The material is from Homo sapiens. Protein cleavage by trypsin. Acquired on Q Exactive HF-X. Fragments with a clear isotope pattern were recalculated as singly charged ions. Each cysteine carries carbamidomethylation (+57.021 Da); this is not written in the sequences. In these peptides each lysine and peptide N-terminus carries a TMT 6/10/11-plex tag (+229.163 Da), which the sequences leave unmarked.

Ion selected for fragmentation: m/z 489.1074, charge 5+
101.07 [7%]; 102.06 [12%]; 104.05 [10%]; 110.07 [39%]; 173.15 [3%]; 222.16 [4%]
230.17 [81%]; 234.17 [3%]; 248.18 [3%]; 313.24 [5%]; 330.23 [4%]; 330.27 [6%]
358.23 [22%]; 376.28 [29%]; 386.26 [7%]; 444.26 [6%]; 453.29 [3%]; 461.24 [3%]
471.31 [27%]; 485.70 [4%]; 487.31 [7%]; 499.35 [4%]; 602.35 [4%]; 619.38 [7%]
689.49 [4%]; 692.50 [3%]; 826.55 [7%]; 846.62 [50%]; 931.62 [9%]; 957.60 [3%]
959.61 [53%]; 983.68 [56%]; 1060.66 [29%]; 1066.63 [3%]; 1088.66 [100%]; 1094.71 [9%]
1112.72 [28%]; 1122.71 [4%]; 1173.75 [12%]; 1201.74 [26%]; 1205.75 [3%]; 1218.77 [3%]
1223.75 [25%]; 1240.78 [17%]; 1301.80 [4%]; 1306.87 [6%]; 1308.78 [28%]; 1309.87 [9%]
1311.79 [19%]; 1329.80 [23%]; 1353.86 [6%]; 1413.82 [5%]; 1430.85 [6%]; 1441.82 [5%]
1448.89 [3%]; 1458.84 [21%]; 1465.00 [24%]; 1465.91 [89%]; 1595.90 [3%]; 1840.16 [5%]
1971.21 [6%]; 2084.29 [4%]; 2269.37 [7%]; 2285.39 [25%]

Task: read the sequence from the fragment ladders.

Precursor: m/z 489.1074; charge: 5+; neutral mass: 2440.501 Da.

The y ladder begins at 19.018 (water plus a proton) and is read from the C-terminus:
y1 376.28: +357.26 = K(+229.16)
y3 846.62: +470.34 = a gap consistent with K(+229.16) + L/I
y4 983.68: +137.06 = H
y5 1112.72: +129.04 = E
y6 1240.78: +128.06 = Q
y7 1353.86: +113.08 = L/I
y9 1840.16: +486.30 = a gap consistent with E + K(+229.16)
y10 1971.21: +131.05 = M
y11 2084.29: +113.08 = L/I
From the final y ion to the full peptide (MH+): 357.22 = Q with the terminal +229.16

b ladder, read from the N-terminal end, beginning with a proton (1.007):
b1 358.23: +357.22 = Q with the terminal +229.16
b2 471.31: +113.08 = L/I
b3 602.35: +131.04 = M
b4 959.61: +357.26 = K(+229.16)
b5 1088.66: +129.05 = E
b6 1201.74: +113.08 = L/I
b7 1329.80: +128.06 = Q
b8 1458.84: +129.04 = E
b9 1595.90: +137.06 = H
Gap from the last b ion to MH+ - H2O: 827.60 = a gap, left open

Sequence with mass gaps: QLMKELQEH[gap 470.34]K. Leu and Ile weigh the same, so both are written L.

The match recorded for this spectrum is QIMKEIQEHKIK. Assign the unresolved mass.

- K[+229.1629]I: calculated 470.342, observed 470.34
The whole peptide comes to 2440.501 Da, against 2440.501 measured.

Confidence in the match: 0.99
Annotated peaks: {"immonium Q": 101.07, "immonium E": 102.06, "immonium M": 104.05, "immonium H": 110.07, "cleaved tag": 230.17, "a1": 330.23, "b1": 358.23, "y1": 376.28, "b2": 471.31, "parent-NH3⁵⁺": 485.70, "internal KE": 487.31, "b3": 602.35, "y3": 846.62, "a4": 931.62, "b4": 959.61, "y4": 983.68, "a5": 1060.66, "b5": 1088.66, "y5-H2O": 1094.71, "y5": 1112.72, "a6": 1173.75, "b6": 1201.74, "y6-NH3": 1223.75, "y6": 1240.78, "a7": 1301.80, "b7-H2O": 1311.79, "b7": 1329.80, "y7": 1353.86, "a8": 1430.85, "b8-NH3": 1441.82, "b8": 1458.84, "b9": 1595.90, "y9": 1840.16, "y10": 1971.21, "y11": 2084.29}